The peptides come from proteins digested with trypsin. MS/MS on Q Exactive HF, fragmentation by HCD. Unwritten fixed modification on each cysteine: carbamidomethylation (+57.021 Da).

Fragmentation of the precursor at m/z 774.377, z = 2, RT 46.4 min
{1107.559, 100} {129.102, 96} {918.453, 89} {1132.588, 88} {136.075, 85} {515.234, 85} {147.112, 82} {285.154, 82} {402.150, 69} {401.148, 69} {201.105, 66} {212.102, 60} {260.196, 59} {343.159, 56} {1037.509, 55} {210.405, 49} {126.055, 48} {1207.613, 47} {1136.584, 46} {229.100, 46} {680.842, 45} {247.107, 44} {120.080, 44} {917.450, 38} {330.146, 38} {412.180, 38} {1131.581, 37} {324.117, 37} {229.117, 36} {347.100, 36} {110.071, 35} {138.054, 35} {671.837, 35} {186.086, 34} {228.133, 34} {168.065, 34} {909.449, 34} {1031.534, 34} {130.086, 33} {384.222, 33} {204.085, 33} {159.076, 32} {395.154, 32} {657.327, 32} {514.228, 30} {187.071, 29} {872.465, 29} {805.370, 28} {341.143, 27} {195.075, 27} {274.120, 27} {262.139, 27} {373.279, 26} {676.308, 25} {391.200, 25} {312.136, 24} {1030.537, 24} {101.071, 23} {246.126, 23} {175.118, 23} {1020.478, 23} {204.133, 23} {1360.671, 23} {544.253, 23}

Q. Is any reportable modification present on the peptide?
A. None.

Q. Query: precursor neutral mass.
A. Computed: 1546.739 Da. Method: (m/z − 1.00728) × 2.

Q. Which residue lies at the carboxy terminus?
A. Lysine (K)

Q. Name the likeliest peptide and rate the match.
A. NPEAVQDEYELLK (very high)

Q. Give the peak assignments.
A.
101.071	Q immonium
129.102	y1-H2O
130.086	y1-NH3
136.075	Y immonium
147.112	y1
195.075	b2-NH3
212.102	b2
260.196	y2
324.117	b3-NH3
341.143	b3
343.159	int VQD
373.279	y3
395.154	b4-NH3
412.180	b4
909.449	y7
1020.478	y8-NH3
1037.509	y8
1136.584	y9
1207.613	y10

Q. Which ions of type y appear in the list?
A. y1, y2, y3, y7, y8, y9 and y10.

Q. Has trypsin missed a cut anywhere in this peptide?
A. The peptide contains none.

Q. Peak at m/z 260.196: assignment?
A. The ion observed at m/z 260.196 is y2. It represents the last 2 residues (LK), charge 1+.

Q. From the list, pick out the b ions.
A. b2, b3 and b4.